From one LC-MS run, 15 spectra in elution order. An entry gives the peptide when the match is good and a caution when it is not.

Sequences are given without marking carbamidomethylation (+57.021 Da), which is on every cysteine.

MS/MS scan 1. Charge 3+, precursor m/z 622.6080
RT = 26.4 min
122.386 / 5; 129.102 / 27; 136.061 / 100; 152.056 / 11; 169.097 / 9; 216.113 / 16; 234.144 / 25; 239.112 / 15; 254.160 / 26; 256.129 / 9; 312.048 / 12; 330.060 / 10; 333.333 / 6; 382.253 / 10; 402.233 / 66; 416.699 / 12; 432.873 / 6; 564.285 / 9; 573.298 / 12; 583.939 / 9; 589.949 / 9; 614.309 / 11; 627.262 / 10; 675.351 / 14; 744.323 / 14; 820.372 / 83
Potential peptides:
1) KPRPS[Phospho]EGDEDCLPASK (90%)
Intensity explained: 54%
Cleavages seen: 4 of 15
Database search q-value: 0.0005
Taxon: Homo sapiens
Peaks accounted for: 129.102 [y1-H2O]; 169.097 [int. PA]; 234.144 [y2]; 254.160 [int. PR]; 256.129 [int. PAS]; 382.253 [b3]; 402.233 [y4]; 589.949 [prec-H3PO4+++]; 627.262 [b11-H3PO4++]; 675.351 [y6]; 820.372 [y15-H3PO4++]

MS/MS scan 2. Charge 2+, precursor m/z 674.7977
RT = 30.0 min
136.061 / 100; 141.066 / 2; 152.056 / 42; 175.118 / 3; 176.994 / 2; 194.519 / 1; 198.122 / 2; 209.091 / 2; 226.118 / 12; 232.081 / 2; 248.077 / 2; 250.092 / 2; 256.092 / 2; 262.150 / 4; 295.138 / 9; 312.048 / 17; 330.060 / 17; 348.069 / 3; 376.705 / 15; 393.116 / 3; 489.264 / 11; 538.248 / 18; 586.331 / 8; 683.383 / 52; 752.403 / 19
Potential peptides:
1) ASDPQS[Phospho]PPQVSR (99%)
Intensity explained: 39%
Cleavages seen: 5 of 11
Taxon: Homo sapiens
Peaks accounted for: 141.066 [b2-H2O]; 175.118 [y1]; 256.092 [b3-H2O]; 262.150 [y2]; 376.705 [y7-H3PO4++]; 393.116 [int. PQS[Phospho]]; 489.264 [y9-H3PO4++]; 538.248 [y9++]; 586.331 [y5]; 683.383 [y6]; 752.403 [y7-H3PO4]

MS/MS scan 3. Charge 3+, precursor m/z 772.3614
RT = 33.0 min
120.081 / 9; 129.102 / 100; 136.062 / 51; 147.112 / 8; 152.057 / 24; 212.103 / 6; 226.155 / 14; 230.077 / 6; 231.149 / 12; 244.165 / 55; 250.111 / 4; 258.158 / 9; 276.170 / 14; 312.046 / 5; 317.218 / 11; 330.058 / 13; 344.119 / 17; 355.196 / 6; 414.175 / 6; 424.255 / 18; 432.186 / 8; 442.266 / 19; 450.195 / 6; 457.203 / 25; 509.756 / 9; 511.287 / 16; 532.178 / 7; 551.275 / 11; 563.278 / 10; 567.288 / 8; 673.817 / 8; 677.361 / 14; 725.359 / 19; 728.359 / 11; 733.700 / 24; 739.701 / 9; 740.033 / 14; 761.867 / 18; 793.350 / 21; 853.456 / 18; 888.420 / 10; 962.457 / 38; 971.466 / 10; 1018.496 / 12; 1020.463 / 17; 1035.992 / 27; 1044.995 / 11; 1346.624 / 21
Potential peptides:
1) KFSGFSAKPNNSGEAPSS[Phospho]PTPK (85%)
Intensity explained: 55%
Cleavages seen: 8 of 21
Taxon: Homo sapiens
Peaks accounted for: 120.081 [immonium F]; 129.102 [y1-H2O]; 147.112 [y1]; 226.155 [y2-H2O]; 244.165 [y2]; 258.158 [b2-H2O]; 276.170 [b2]; 424.255 [y4-H2O]; 442.266 [y4]; 511.287 [y5-H3PO4]; 567.288 [b5]; 725.359 [b7]; 739.701 [prec-H3PO4+++]; 740.033 [prec-H3PO4+++ isotope]; 761.867 [b15++]; 793.350 [y7]; 853.456 [b8]; 888.420 [b18-H3PO4++]; 971.466 [y20-H3PO4++]; 1020.463 [y20++]; 1035.992 [b21-H3PO4++]; 1044.995 [y21-H3PO4++]

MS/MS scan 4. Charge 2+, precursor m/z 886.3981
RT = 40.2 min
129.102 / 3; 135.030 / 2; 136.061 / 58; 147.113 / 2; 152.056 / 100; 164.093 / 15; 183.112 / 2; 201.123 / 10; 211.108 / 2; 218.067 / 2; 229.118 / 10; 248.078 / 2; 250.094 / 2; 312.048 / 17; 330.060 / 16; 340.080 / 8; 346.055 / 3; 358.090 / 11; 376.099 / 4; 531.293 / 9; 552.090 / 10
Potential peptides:
1) EVVQGSSASAASS[Phospho]PTWK (35%)
2) EVVQGSSASAAS[Phospho]SPTWK (10%)
3) EVVQGSSAS[Phospho]AASSPTWK (5%)
4) EVVQGSS[Phospho]ASAASSPTWK (5%)
Peaks accounted for under the best match: 129.102 [y1-H2O]; 147.113 [y1]; 201.123 [a2]; 211.108 [b2-H2O]; 229.118 [b2]; 531.293 [y4]

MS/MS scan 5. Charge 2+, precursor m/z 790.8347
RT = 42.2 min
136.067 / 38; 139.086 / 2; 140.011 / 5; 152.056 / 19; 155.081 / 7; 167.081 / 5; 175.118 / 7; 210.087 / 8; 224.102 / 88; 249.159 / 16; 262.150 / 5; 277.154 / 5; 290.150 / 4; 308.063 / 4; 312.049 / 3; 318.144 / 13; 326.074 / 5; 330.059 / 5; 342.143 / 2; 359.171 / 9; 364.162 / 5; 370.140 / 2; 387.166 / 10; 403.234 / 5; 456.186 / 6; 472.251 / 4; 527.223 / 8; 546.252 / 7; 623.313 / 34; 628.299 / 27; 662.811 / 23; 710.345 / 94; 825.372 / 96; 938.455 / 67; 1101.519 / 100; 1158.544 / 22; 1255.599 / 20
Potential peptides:
1) ASS[Phospho]PGYIDSPTYSR (98%)
Intensity explained: 71%
Cleavages seen: 9 of 13
Taxon: Homo sapiens
Peaks accounted for: 155.081 [int. PG]; 175.118 [y1]; 249.159 [int. YI-CO]; 262.150 [y2]; 277.154 [int. YI]; 308.063 [b3-H2O]; 318.144 [int. PGY]; 326.074 [b3]; 546.252 [int. PGYID]; 623.313 [y5]; 628.299 [y11++]; 662.811 [y12-H3PO4++]; 710.345 [y6]; 825.372 [y7]; 938.455 [y8]; 1101.519 [y9]; 1158.544 [y10]; 1255.599 [y11]

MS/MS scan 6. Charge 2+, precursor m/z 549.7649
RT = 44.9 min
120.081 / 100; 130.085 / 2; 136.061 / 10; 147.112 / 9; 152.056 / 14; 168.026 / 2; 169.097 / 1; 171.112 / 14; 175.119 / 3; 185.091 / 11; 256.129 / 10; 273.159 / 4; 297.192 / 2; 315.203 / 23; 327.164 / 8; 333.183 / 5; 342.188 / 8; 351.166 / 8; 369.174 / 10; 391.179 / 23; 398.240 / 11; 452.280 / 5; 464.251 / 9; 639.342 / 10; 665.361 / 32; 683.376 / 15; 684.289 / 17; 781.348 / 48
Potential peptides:
1) IGFPSTT[Phospho]PAK (90%)
2) IGFPS[Phospho]TTPAK (5%)
Intensity explained: 69%
Cleavages seen: 5 of 9
Taxon: Homo sapiens
Peaks accounted for under the best match: 120.081 [immonium F]; 130.085 [y1-NH3]; 147.112 [y1]; 169.097 [int. PA]; 171.112 [b2]; 185.091 [int. PS]; 297.192 [y3-H2O]; 315.203 [y3]; 342.188 [y7-H3PO4++]; 391.179 [y7++]; 398.240 [y4-H3PO4]; 683.376 [y7-H3PO4]; 684.289 [y6]; 781.348 [y7]

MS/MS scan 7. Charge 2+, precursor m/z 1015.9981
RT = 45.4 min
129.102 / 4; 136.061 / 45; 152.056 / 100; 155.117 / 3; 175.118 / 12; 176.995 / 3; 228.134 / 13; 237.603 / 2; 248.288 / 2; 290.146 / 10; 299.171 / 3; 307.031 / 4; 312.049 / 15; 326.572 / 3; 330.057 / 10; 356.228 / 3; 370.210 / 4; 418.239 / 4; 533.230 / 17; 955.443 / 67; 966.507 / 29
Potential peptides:
1) KVQVAALQAS[Phospho]PPLDQDDR (90%)
Intensity explained: 33%
Cleavages seen: 5 of 17
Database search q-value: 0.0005
Taxon: Homo sapiens
Peaks accounted for: 175.118 [y1]; 290.146 [y2]; 299.171 [int. QVA]; 356.228 [b3]; 370.210 [int. QVAA]; 533.230 [y4]; 955.443 [y8]

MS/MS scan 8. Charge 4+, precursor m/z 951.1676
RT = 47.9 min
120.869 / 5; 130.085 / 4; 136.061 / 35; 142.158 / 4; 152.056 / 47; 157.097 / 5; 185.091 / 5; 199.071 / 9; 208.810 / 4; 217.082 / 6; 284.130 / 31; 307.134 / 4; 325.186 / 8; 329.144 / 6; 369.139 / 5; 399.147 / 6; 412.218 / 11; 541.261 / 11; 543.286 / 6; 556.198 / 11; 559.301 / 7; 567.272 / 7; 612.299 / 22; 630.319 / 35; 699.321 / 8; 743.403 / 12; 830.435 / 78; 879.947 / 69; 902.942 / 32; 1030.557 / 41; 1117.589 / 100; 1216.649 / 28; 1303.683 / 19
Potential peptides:
1) SPVQEASSATDTDTNS[Phospho]QEDPADTASVSSLSLSTGHTK (25%)
2) SPVQEASS[Phospho]ATDTDTNSQEDPADTASVSSLSLSTGHTK (15%)
3) SPVQEASSATDTDT[Phospho]NSQEDPADTASVSSLSLSTGHTK (15%)
4) SPVQEASSAT[Phospho]DTDTNSQEDPADTASVSSLSLSTGHTK (15%)
Peaks accounted for under the best match: 130.085 [y1-NH3]; 157.097 [a2]; 185.091 [b2]; 199.071 [int. TD-H2O]; 217.082 [int. TD]; 325.186 [int. PVQ]; 329.144 [int. QEA]; 399.147 [int. DPAD]; 412.218 [b4]; 541.261 [b5]; 543.286 [y5]; 559.301 [y11++]; 612.299 [b6]; 630.319 [y6]; 699.321 [b7]; 743.403 [y7]; 830.435 [y8]; 879.947 [y18++]; 1030.557 [y10]; 1117.589 [y11]; 1216.649 [y12]; 1303.683 [y13]

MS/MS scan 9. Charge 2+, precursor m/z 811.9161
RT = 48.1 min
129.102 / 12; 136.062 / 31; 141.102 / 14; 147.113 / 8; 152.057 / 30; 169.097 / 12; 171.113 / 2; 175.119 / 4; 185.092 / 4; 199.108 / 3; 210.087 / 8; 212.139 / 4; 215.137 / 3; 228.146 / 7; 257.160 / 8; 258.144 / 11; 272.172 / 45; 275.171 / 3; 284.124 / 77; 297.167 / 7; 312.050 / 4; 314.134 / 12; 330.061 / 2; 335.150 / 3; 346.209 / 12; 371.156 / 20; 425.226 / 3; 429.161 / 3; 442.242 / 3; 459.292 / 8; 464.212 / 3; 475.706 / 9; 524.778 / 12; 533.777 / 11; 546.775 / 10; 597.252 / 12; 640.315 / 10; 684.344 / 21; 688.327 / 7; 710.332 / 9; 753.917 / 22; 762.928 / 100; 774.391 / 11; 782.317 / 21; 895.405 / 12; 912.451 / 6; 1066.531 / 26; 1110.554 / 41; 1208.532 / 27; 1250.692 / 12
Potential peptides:
1) RAS[Phospho]QEANLLTLAQK (95%)
2) RASQEANLLT[Phospho]LAQK (5%)
Intensity explained: 27%
Cleavages seen: 6 of 13
Taxon: Homo sapiens
Peaks accounted for under the best match: 129.102 [y1-H2O]; 147.113 [y1]; 228.146 [b2]; 257.160 [y2-H2O]; 258.144 [y2-NH3]; 275.171 [y2]; 297.167 [b3-H3PO4]; 346.209 [y3]; 425.226 [b4-H3PO4]; 459.292 [y4]; 475.706 [b8++]; 762.928 [prec-H3PO4++]; 1250.692 [b12-H3PO4]

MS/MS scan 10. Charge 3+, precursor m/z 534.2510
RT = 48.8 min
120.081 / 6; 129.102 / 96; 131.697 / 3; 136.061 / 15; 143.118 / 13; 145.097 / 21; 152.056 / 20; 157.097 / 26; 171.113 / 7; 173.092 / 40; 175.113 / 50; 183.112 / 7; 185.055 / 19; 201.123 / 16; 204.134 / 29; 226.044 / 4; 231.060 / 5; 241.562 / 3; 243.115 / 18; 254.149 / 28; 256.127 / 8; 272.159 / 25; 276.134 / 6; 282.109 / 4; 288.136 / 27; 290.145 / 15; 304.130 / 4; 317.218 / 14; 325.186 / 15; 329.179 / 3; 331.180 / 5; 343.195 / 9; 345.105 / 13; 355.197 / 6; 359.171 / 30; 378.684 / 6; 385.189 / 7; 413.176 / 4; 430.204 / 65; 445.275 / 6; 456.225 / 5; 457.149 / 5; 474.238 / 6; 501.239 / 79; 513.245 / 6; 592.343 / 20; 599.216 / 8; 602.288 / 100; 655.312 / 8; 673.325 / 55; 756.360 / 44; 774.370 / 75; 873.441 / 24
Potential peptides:
1) GVMAVTAVTATAAS[Phospho]DR (99%)
Intensity explained: 68%
Cleavages seen: 6 of 15
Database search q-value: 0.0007
Taxon: Homo sapiens
Peaks accounted for: 129.102 [a2]; 143.118 [int. AV-CO]; 145.097 [int. TA-CO]; 157.097 [b2]; 171.113 [int. AV]; 173.092 [int. TA]; 183.112 [int. VT-H2O]; 201.123 [int. VT]; 254.149 [int. AVT-H2O]; 272.159 [int. AVT]; 288.136 [b3]; 290.145 [y2]; 331.180 [a4]; 343.195 [int. AVTA]; 359.171 [b4]; 430.204 [y4-H3PO4]; 457.149 [y3]; 501.239 [y5-H3PO4]; 599.216 [y5]; 602.288 [y6-H3PO4]; 673.325 [y7-H3PO4]; 774.370 [y8-H3PO4]; 873.441 [y9-H3PO4]

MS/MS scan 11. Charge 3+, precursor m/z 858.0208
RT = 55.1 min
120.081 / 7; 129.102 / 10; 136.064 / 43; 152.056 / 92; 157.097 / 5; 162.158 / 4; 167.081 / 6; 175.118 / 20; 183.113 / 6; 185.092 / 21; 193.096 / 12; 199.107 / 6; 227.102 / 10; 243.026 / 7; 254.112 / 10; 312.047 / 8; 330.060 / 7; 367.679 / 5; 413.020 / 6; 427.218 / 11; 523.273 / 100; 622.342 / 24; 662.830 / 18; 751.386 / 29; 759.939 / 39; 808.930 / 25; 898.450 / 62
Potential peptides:
1) GYNS[Phospho]DDNLCEPSLEFEVPNHR (45%)
2) GY[Phospho]NSDDNLCEPSLEFEVPNHR (35%)
3) GYNSDDNLCEPS[Phospho]LEFEVPNHR (10%)
Taxon: Homo sapiens
Peaks accounted for under the best match: 120.081 [immonium F]; 157.097 [int. PS-CO]; 167.081 [int. PS-H2O]; 175.118 [y1]; 185.092 [int. PS]; 193.096 [a2]; 199.107 [int. EP-CO]; 227.102 [int. EP]; 367.679 [y6-NH3++]; 427.218 [int. EPSL]; 523.273 [y4]; 622.342 [y5]; 662.830 [y11++]; 751.386 [y6]; 898.450 [y7]

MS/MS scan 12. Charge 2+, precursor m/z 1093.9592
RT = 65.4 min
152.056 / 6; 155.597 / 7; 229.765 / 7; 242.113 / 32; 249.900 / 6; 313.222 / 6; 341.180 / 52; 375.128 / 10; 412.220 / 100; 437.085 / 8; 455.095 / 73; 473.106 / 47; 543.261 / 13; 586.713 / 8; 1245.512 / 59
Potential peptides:
1) [Acetyl]-AQVAMSTLPVEDEES[Phospho]SESR (30%)
2) [Acetyl]-AQVAMSTLPVEDEESSES[Phospho]R (30%)
3) [Acetyl]-AQVAMSTLPVEDEESS[Phospho]ESR (30%)
Taxon: Homo sapiens
Peaks accounted for under the best match: 242.113 [b2]; 341.180 [b3]; 412.220 [b4]; 543.261 [b5]; 1245.512 [y11-H3PO4]

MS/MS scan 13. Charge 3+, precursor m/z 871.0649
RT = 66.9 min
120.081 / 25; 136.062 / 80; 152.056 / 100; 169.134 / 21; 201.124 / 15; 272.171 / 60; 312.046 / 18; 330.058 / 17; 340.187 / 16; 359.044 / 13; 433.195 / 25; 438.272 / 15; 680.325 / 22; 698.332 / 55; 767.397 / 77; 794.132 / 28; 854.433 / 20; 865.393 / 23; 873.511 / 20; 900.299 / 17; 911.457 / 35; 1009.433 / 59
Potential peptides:
1) EGDPVSLSTPLETEFGSPSELS[Phospho]PR (55%)
Peaks accounted for: 120.081 [immonium F]; 201.124 [int. SL]; 272.171 [y2]; 340.187 [int. PLE]; 433.195 [y7++]; 680.325 [b7-H2O]; 698.332 [b7]; 767.397 [y7-H3PO4]; 854.433 [y8-H3PO4]; 865.393 [y7]; 911.457 [y9-H3PO4]; 1009.433 [y9]

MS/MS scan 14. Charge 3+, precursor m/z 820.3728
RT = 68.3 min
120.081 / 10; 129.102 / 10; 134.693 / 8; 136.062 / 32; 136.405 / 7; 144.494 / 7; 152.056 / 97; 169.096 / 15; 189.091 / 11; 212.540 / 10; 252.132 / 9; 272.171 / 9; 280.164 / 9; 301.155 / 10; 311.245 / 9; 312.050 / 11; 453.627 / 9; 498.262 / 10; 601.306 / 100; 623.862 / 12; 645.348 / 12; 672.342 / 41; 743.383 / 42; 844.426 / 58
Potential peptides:
1) AYTS[Phospho]PLIDMFNNPATAAPNSQR (45%)
2) AY[Phospho]TSPLIDMFNNPATAAPNSQR (10%)
3) AYT[Phospho]SPLIDMFNNPATAAPNSQR (5%)
Peaks accounted for under the best match: 120.081 [immonium F]; 169.096 [int. PA]; 301.155 [y5++]; 601.306 [y5]; 672.342 [y6]; 743.383 [y7]; 844.426 [y8]

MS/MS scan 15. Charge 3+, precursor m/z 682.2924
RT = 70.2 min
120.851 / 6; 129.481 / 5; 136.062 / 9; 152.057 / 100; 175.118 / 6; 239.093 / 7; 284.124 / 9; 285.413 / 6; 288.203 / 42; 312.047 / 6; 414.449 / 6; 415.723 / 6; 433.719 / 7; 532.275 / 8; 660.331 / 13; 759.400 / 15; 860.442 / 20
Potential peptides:
1) S[Phospho]SS[Phospho]PAPADIAQTVQEDLR (40%)
2) SS[Phospho]S[Phospho]PAPADIAQTVQEDLR (35%)
3) S[Phospho]S[Phospho]SPAPADIAQTVQEDLR (10%)
Taxon: Homo sapiens
Peaks accounted for under the best match: 175.118 [y1]; 284.124 [int. PAD]; 288.203 [y2]; 532.275 [y4]; 660.331 [y5]; 759.400 [y6]; 860.442 [y7]

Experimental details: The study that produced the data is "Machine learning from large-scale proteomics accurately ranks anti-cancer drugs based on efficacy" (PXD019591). The sample was prepared from Homo sapiens. Urea lysis, trypsin digestion, Oasis HLB desalting, TiO2 phosphopeptide enrichment; LC-MS/MS on Dionex UltiMate 3000 with Q Exactive Plus, 60 min gradient, data-dependent HCD acquisition. The sample: material: cancer cell line. Digestion enzyme: trypsin. The measurements were made on Q Exactive Plus.